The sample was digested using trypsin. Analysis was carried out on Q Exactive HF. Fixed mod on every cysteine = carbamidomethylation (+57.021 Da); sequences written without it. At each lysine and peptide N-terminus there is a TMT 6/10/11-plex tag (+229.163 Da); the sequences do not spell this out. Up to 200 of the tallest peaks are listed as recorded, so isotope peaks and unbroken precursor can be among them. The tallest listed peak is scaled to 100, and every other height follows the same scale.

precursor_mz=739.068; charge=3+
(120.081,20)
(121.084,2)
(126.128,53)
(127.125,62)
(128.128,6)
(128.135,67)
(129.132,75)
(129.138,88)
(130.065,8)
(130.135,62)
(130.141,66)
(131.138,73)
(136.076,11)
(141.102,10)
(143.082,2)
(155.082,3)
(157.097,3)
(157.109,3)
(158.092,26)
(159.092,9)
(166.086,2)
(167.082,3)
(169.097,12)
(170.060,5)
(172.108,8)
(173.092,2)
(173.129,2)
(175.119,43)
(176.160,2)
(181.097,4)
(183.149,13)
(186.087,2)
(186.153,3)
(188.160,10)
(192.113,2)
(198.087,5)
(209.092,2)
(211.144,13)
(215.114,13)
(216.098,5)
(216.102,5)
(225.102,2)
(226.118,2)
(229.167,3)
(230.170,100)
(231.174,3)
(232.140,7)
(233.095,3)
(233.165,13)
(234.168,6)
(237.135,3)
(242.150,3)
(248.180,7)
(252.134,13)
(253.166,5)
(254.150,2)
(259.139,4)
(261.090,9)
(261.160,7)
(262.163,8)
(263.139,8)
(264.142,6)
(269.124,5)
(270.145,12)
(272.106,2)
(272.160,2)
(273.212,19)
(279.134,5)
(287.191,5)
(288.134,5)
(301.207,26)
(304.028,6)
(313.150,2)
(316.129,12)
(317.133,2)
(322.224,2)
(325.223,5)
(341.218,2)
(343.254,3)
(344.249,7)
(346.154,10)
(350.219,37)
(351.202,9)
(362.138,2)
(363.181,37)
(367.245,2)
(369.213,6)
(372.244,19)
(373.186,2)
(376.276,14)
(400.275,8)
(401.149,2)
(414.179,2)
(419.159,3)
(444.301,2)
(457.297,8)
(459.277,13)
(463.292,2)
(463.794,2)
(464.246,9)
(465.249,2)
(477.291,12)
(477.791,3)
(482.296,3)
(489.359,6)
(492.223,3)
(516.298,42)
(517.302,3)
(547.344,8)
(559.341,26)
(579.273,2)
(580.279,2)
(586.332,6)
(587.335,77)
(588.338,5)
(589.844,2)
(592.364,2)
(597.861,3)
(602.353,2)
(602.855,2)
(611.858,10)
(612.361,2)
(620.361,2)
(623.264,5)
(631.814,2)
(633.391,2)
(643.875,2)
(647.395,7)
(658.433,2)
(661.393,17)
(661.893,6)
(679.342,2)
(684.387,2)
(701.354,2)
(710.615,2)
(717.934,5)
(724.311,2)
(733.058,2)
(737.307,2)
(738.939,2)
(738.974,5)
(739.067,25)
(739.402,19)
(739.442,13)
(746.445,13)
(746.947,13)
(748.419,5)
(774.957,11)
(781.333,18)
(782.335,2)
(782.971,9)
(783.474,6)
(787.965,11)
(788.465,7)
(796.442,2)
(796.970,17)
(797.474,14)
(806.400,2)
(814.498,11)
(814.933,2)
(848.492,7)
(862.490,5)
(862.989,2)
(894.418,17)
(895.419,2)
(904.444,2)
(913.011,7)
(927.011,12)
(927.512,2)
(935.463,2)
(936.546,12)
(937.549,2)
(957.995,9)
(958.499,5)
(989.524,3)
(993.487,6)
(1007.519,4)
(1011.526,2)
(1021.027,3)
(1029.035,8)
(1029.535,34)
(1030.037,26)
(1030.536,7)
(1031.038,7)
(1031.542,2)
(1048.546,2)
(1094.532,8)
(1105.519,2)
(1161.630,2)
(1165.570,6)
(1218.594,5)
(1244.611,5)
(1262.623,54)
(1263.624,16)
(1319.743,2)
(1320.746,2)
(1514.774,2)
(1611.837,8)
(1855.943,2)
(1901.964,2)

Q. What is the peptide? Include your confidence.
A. AASGAPLRPATVLGTMEMGR - very high, 99%

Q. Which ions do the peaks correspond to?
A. 175.119 = y1; 232.140 = y2; 363.181 = y3; 492.223 = y4; 623.264 = y5; 724.311 = y6; 781.333 = y7; 894.418 = y8; 993.487 = y9; 1094.532 = y10; 1165.570 = y11; 1262.623 = y12; 631.814 = y12^2; 814.933 = y15^2; 957.995 = y19^2; 301.207 = b1; 372.244 = b2; 459.277 = b3; 516.298 = b4; 587.335 = b5; 684.387 = b6; 477.291 = b8^2; 611.858 = b11^2; 661.393 = b12^2; 717.934 = b13^2; 746.445 = b14^2; 796.970 = b15^2; 862.490 = b16^2; 927.011 = b17^2; 157.109 = y1-18; 158.092 = y1-17; 215.114 = y2-17; 346.154 = y3-17; 1244.611 = y12-18; 701.354 = y13-17^2; 1514.774 = y14-17; 1611.837 = y15-17; 936.546 = b8-17; 787.965 = b15-18^2; 273.212 = a1; 344.249 = a2; 559.341 = a5; 733.058 = precursor-18^3; 739.067 = precursor^3; 141.102 = internal AP-28; 155.082 = internal AT-18; 169.097 = internal AP; 173.092 = internal AT; 183.149 = internal PL-28; 198.087 = internal ASG-18; 211.144 = internal PL; 216.098 = internal ASG; 226.118 = internal GAP; 233.095 = internal TM; 252.134 = internal PAT-18; 254.150 = internal ATV-18; 261.090 = internal ME; 270.145 = internal PAT; 272.160 = internal ATV; 313.150 = internal SGAP; 362.138 = internal TME; 367.245 = internal PLR; 369.213 = internal PATV; 419.159 = internal GTME; 482.296 = internal PATVL; 230.170 = cleaved tag; 126.128 = reporter; 127.125 = reporter; 128.128 = reporter; 128.135 = reporter; 129.132 = reporter; 129.138 = reporter; 130.135 = reporter; 130.141 = reporter; 131.138 = reporter; 231.174 = cleaved tag+i; 477.791 = b8^2+i; 517.302 = b4+i; 588.338 = b5+i; 612.361 = b11^2+i; 661.893 = b12^2+i; 739.402 = precursor^3+i; 746.947 = b14^2+i; 782.335 = y7+i; 788.465 = b15-18^2+i; 797.474 = b15^2+i; 862.989 = b16^2+i; 895.419 = y8+i; 927.512 = b17^2+i; 937.549 = b8-17+i; 958.499 = y19^2+i; 1263.624 = y12+i

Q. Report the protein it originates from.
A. Aflatoxin B1 aldehyde reductase member 2 (Akr7a2, Q8CG76), residues 38 to 57.